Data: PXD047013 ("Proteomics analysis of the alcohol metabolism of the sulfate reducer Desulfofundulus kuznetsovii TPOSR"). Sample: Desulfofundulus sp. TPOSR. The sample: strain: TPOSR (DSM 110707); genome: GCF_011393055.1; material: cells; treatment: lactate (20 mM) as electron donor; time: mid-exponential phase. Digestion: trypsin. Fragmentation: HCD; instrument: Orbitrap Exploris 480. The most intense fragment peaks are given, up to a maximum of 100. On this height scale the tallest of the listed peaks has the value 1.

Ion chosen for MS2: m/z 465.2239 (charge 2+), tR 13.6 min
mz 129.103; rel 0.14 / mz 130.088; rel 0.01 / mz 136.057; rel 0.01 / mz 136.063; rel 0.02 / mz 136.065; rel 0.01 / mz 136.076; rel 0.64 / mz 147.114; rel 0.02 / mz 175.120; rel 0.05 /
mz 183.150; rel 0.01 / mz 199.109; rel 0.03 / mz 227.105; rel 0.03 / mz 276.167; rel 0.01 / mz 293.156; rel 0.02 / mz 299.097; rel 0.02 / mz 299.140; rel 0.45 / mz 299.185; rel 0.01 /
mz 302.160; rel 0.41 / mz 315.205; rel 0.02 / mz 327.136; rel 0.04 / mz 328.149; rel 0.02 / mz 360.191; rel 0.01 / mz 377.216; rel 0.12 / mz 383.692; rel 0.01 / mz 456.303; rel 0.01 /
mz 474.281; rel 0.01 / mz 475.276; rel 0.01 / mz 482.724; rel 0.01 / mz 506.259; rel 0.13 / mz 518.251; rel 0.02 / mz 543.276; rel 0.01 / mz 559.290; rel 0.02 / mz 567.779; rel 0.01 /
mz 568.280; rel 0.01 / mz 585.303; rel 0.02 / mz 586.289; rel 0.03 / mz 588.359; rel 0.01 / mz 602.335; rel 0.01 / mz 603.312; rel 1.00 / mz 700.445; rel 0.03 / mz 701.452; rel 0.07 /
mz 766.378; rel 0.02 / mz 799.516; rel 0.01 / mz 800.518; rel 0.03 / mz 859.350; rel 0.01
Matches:
1. YYPETTR [very high]
Modifications: none; Elemental formula: C42H60N10O14; Mass error: +4.5 ppm; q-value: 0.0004; Protein: 2Fe-2S iron-sulfur cluster binding domain-containing protein (SAMN02745219_03088, A0A1M6L940); Protein positions: 106-112
Marked peaks:
ion	m/z
immonium Y	136.08
y1	175.12
internal-PE-CO	199.11
internal-PE	227.11
y2	276.17
y5-H2O++	293.16
a2	299.14
y5++	302.16
b2	327.14
internal-PET	328.15
y3-NH3	360.19
y3	377.22
y6++	383.69
y4	506.26
y5-H2O	585.30
y5-NH3	586.29
y5	603.31
y6	766.38